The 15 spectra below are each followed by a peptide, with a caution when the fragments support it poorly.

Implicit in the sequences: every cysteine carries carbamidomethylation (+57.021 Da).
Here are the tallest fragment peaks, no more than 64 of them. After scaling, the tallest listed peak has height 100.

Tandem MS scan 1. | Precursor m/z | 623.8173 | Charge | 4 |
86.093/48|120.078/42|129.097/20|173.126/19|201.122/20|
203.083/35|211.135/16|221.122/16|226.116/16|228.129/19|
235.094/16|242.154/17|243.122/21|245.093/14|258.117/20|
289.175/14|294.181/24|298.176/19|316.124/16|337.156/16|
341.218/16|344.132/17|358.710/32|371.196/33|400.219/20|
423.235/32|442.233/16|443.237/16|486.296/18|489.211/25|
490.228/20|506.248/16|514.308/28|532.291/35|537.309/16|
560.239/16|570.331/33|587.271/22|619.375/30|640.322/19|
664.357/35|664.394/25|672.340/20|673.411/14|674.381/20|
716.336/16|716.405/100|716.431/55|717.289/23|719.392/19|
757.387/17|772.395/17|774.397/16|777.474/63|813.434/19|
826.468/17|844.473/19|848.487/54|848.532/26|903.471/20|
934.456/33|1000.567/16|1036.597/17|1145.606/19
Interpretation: LSCQPMLSLDDFQLQPPVTFR [90%]
Elemental formula: C111H174N28O33S2
Protein: Nucleoplasmin-3 (NPM3, O75607)
What each peak is: 423.235 = y3, 716.405 = y6, 358.710 = y6++, 844.473 = y7, 201.122 = b2, 489.211 = b4, 826.468 = y7-H2O, 173.126 = a2, 120.078 = immonium F

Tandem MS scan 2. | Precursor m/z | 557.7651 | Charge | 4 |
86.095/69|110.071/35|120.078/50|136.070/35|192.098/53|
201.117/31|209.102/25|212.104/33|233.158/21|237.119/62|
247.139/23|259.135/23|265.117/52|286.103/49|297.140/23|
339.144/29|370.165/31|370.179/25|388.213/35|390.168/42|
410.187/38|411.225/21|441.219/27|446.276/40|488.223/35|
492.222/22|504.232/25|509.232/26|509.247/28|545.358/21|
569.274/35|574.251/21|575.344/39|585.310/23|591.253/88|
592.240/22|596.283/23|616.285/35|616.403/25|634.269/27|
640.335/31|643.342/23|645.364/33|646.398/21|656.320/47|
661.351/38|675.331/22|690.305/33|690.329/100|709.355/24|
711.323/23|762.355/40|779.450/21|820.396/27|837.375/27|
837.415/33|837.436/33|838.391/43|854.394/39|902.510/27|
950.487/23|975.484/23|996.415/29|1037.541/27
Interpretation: YTPSGQAGAAASESLFVSNHAY [90%]
Elemental formula: C98H142N26O34
Protein: Fructose-bisphosphate aldolase A (ALDOA, P04075)
What each peak is: 504.232 = y4, 591.253 = y5, 690.329 = y6, 837.375 = y7, 950.487 = y8, 265.117 = b2, 762.355 = b8, 410.187 = y7-H2O++, 488.223 = b5-H2O, 616.285 = b6-H2O, 237.119 = a2, 339.144 = SNH internal, 86.095 = immonium L/I, 110.071 = immonium H, 120.078 = immonium F

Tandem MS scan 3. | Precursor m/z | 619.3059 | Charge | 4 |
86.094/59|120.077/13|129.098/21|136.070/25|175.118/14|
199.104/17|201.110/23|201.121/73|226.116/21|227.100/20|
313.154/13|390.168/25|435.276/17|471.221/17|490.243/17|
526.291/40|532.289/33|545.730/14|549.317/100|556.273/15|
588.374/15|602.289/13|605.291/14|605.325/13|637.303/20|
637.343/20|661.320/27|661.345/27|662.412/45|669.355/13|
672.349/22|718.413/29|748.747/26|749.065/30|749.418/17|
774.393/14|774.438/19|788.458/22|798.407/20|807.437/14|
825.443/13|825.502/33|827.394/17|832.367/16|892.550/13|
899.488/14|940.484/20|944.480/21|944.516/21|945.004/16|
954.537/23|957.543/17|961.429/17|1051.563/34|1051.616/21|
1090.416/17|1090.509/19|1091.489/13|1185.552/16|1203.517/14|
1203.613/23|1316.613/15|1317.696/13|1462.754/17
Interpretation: INNEIDQLMNQMQQIETQQR [90%]
Elemental formula: C100H168N32O37S2
Protein: Structural maintenance of chromosomes protein 3 (SMC3, Q9UQE7)
What each peak is: 175.118 = y1, 532.289 = y4, 661.320 = y5, 471.221 = b4, 827.394 = b7, 940.484 = b8, 1185.552 = b10, 86.094 = immonium L/I

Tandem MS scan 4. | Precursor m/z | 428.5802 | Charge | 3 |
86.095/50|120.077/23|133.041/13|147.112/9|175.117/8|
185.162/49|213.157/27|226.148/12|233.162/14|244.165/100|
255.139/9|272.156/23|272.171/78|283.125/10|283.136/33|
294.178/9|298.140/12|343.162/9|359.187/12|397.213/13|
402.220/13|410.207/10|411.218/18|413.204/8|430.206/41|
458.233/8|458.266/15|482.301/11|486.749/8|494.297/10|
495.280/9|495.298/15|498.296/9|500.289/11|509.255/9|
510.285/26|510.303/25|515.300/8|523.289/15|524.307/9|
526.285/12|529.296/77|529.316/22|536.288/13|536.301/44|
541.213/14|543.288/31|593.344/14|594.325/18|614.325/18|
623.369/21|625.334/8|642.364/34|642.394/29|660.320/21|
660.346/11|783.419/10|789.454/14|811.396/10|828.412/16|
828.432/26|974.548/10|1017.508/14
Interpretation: IVPGQFLAVDPK [99%]
Elemental formula: C61H98N14O16
Protein: Splicing factor 3B subunit 3 (SF3B3, Q15393)
What each peak is: 147.112 = y1, 244.165 = y2, 359.187 = y3, 458.266 = y4, 529.296 = y5, 642.394 = y6, 789.454 = y7, 974.548 = y9, 536.301 = y10++, 213.157 = b2, 495.298 = b5, 642.364 = b6, 625.334 = b6-NH3, 185.162 = a2, 86.095 = immonium L/I

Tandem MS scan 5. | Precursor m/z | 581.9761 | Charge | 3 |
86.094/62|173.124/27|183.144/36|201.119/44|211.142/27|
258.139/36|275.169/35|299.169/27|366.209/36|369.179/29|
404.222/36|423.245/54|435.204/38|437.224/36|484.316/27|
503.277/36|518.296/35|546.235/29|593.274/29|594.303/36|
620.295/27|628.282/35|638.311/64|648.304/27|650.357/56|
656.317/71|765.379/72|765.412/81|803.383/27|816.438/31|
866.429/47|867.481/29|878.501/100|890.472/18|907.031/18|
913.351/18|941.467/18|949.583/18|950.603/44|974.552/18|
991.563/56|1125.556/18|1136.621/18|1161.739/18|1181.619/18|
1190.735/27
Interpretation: GPDWSIPILDFVEQK [99%]
Elemental formula: C82H122N18O24
Protein: Cilia- and flagella-associated protein 36 (CFAP36, Q96G28)
What each peak is: 275.169 = y2, 404.222 = y3, 503.277 = y4, 650.357 = y5, 765.379 = y6, 991.563 = y8, 866.429 = b8, 86.094 = immonium L/I

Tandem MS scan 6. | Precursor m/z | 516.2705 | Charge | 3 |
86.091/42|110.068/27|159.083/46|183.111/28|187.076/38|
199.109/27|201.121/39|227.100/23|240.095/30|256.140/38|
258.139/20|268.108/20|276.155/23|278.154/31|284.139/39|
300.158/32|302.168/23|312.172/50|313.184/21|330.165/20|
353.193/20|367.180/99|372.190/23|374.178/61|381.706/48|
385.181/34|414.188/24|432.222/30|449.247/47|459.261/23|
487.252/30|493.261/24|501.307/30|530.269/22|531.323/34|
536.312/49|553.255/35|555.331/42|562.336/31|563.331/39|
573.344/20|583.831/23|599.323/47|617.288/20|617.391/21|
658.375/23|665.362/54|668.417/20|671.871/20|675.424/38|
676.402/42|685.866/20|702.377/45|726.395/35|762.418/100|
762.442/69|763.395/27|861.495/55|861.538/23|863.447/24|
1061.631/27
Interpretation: DAPWTLTPEFLEK [90%]
Elemental formula: C73H107N15O22
Protein: Choline-phosphate cytidylyltransferase B (PCYT1B, Q9Y5K3)
What each peak is: 276.155 = y2, 536.312 = y4, 665.362 = y5, 762.418 = y6, 381.706 = y6++, 863.447 = y7, 432.222 = y7++

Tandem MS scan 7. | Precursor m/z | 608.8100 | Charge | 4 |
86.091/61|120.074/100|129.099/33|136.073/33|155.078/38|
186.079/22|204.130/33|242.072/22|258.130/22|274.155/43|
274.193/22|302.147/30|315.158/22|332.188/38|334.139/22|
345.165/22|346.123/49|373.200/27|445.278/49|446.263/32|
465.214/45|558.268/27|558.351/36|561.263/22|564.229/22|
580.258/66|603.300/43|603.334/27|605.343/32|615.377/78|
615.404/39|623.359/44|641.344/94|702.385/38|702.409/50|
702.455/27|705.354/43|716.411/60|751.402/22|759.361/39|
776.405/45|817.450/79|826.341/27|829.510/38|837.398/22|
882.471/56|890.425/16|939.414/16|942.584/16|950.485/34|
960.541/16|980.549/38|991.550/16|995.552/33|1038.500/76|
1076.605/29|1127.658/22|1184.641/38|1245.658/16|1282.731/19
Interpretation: VLCQGFAFDIPGFYDSGLLQGK [90%]
Elemental formula: C113H166N26O32S
Protein: Ribosyldihydronicotinamide dehydrogenase [quinone] (NQO2, P16083)
What each peak is: 204.130 = y2, 332.188 = y3, 445.278 = y4, 558.351 = y5, 615.377 = y6, 702.409 = y7, 817.450 = y8, 558.268 = b5, 315.158 = y3-NH3, 759.361 = b7-NH3, 136.073 = immonium Y

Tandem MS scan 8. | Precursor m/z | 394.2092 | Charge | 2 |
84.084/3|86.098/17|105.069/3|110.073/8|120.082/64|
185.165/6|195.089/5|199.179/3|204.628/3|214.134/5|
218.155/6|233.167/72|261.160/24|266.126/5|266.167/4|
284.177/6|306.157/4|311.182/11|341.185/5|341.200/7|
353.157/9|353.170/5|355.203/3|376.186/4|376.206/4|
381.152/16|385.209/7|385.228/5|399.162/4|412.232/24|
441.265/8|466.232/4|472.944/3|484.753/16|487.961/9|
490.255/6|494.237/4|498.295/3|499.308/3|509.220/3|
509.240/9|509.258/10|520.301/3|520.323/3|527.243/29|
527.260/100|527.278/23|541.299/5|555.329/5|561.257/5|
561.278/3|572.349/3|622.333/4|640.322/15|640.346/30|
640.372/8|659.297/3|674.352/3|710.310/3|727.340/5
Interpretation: FLDAGHK [85%]
Elemental formula: C36H54N10O10
Protein: Protein disulfide-isomerase A3 (PDIA3, P30101)
What each peak is: 284.177 = y2, 412.232 = y4, 527.260 = y5, 640.346 = y6, 261.160 = b2, 376.186 = b3, 509.240 = y5-H2O, 622.333 = y6-H2O, 233.167 = a2, 385.209 = prec-H2O++, 195.089 = GH internal, 266.126 = AGH internal, 381.152 = DAGH internal, 86.098 = immonium L/I, 110.073 = immonium H, 120.082 = immonium F

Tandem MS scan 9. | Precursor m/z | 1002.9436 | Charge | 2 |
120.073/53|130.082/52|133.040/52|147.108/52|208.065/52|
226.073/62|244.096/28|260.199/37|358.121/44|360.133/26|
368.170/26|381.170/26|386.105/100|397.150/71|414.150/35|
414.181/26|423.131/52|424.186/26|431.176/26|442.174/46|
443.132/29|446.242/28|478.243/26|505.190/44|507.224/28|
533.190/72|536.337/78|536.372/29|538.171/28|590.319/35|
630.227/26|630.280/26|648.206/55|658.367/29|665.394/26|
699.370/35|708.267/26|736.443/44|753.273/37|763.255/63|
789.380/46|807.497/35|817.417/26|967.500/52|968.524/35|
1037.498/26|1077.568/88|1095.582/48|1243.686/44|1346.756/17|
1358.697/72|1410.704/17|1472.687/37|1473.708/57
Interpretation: [Gln->pyro-Glu]-QNCFDDFQCAAEYLIK [90%]
Elemental formula: C88H125N21O29S2
Protein: Prolyl endopeptidase (PREP, P48147)
What each peak is: 260.199 = y2, 665.394 = y5, 967.500 = y8, 1472.687 = y12, 533.190 = b4, 358.121 = a3, 505.190 = a4

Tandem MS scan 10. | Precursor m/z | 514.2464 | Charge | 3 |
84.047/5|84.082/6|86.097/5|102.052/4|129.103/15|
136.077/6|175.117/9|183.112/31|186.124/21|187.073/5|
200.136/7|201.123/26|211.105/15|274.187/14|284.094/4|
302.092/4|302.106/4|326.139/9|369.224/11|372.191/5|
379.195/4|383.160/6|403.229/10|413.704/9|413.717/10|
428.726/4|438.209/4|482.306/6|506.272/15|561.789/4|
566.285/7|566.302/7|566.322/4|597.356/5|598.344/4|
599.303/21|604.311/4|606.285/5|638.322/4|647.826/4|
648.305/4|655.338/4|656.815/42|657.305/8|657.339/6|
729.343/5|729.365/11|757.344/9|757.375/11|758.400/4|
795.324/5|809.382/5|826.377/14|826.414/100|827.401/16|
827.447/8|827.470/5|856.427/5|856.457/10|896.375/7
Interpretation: EVDGEGKPYYEVR [99%]
Elemental formula: C68H101N17O24
Protein: Dipeptidyl peptidase 3 (DPP3, Q9NY33)
What each peak is: 175.117 = y1, 274.187 = y2, 403.229 = y3, 566.285 = y4, 729.365 = y5, 826.414 = y6, 413.704 = y6++, 506.272 = y8++, 599.303 = y10++, 656.815 = y11++, 438.209 = y11+++, 809.382 = y6-NH3, 561.789 = y9-H2O++, 648.305 = y11-NH3++, 211.105 = b2-H2O, 326.139 = b3-H2O, 383.160 = b4-H2O, 201.123 = a2, 186.124 = GK internal, 187.073 = GE internal, 372.191 = GEGK internal, 84.082 = immonium K-NH3, 136.077 = immonium Y

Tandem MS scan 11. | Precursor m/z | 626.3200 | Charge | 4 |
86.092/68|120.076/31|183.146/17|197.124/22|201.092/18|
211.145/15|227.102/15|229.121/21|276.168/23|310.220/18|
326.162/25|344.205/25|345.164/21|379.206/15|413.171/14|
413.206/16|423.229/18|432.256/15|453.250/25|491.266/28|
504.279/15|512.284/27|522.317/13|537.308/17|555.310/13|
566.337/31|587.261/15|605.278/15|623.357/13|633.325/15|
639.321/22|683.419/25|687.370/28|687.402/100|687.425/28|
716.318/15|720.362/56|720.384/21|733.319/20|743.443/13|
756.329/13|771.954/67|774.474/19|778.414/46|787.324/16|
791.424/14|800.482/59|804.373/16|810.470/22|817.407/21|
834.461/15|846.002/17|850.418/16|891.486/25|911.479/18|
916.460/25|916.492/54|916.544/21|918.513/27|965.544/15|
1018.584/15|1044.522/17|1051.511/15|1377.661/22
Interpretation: EVNENFAIDLIAEQPVSEVETR [90%]
Elemental formula: C108H172N28O40
Protein: NADH dehydrogenase [ubiquinone] iron-sulfur protein 6, mitochondrial (NDUFS6, O75380)
What each peak is: 276.168 = y2, 504.279 = y4, 633.325 = y5, 720.362 = y6, 916.460 = y8, 1044.522 = y9, 229.121 = b2, 733.319 = b6, 787.324 = b7-NH3

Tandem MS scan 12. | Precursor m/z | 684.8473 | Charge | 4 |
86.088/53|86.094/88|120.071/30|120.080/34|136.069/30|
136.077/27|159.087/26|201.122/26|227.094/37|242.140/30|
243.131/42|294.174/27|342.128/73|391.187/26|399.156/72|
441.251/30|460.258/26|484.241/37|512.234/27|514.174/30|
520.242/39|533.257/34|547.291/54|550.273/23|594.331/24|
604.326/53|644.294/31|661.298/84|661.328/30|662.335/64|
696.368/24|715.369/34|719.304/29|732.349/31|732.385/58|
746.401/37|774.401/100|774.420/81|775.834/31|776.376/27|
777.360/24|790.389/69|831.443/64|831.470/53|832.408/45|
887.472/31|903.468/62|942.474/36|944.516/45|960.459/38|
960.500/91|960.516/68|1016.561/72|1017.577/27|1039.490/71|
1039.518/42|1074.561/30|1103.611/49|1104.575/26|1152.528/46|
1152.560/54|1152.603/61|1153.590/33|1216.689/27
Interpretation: IQNAVHCTDLPEDGLLEVQYFFK [90%]
Elemental formula: C124H186N30O38S
Protein: Nucleoside diphosphate kinase homolog 7 (NME7, Q9Y5B8)
What each peak is: 441.251 = y3, 604.326 = y4, 732.385 = y5, 831.443 = y6, 960.500 = y7, 832.408 = y21+++, 1039.490 = b9, 520.242 = b9++, 1152.560 = b10, 775.834 = b14++, 942.474 = y7-H2O, 399.156 = PEDG internal, 514.174 = HCTD internal, 86.094 = immonium L/I, 120.080 = immonium F, 136.077 = immonium Y

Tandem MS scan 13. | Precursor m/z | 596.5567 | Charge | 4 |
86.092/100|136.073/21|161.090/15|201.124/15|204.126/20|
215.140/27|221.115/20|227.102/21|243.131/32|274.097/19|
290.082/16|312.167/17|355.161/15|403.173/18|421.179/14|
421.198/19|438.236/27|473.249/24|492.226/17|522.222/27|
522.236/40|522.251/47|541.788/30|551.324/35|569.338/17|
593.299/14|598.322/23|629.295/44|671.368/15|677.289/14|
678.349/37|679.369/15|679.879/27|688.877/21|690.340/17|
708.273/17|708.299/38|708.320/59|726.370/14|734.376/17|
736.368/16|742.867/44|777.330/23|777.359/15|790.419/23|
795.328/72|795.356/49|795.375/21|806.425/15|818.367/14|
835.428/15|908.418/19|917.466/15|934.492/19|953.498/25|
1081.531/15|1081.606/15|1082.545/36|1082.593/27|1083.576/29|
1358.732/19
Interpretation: ELVNLIDNHQVTVISGETGCGK [90%]
Elemental formula: C100H167N29O36S
Protein: ATP-dependent DNA/RNA helicase DHX36 (DHX36, Q9H2U1)
What each peak is: 421.179 = y4, 522.236 = y5, 708.299 = y7, 795.328 = y8, 908.418 = y9, 243.131 = b2, 569.338 = b5, 777.330 = y8-H2O, 438.236 = b4-H2O, 551.324 = b5-H2O, 1358.732 = b12-H2O, 1081.531 = b20-H2O++, 215.140 = a2

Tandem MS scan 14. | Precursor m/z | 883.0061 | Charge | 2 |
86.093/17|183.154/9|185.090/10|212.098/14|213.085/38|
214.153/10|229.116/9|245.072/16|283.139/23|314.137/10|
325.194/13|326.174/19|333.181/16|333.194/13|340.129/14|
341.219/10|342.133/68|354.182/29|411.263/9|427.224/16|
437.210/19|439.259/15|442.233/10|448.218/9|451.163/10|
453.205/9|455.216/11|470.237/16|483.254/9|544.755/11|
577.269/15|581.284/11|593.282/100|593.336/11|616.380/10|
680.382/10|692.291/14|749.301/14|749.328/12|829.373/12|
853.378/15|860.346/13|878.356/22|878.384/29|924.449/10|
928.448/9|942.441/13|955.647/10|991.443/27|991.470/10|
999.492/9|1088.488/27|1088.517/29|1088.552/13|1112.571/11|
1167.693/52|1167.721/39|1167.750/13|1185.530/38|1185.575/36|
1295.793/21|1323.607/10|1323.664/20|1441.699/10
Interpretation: LARQIALASRSHQDAK [90%]
Elemental formula: C74H129N27O23
Protein: Transforming acidic coiled-coil-containing protein 2 (TACC2, O95359)
What each peak is: 333.181 = y3, 928.448 = y8, 999.492 = y9, 1112.571 = y10, 1167.693 = b11, 86.093 = immonium L/I

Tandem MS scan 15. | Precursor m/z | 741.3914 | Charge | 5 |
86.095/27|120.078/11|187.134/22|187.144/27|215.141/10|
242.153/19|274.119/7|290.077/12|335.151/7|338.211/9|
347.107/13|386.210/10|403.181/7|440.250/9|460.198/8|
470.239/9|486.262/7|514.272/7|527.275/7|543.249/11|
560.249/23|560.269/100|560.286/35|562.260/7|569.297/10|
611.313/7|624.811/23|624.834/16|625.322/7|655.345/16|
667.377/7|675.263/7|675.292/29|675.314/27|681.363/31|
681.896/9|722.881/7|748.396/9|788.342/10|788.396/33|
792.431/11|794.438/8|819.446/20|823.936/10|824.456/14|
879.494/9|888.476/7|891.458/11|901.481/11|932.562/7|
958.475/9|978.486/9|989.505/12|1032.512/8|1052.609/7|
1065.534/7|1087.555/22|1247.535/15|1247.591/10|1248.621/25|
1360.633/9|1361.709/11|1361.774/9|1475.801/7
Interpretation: TLPTLQELHLSDNLLGDAGLQLLCEGLLDPQCR [60%]
What each peak is: 335.151 = y2, 560.269 = y4, 675.292 = y5, 958.475 = y8, 1247.535 = y10, 1360.633 = y11, 215.141 = b2, 879.494 = b8-NH3, 722.881 = b13-H2O++, 187.144 = a2, 242.153 = AGL internal, 440.250 = PTLQ internal, 569.297 = PTLQE internal, 86.095 = immonium L/I

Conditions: Organism of origin: Homo sapiens. Deep proteome profiling of a human induced pluripotent stem cell line by single-shot LC-MS/MS on a two-meter monolithic silica C18 capillary column without prefractionation. there are no experimental groups. Cleavage enzyme: trypsin. The data come from TripleTOF 5600.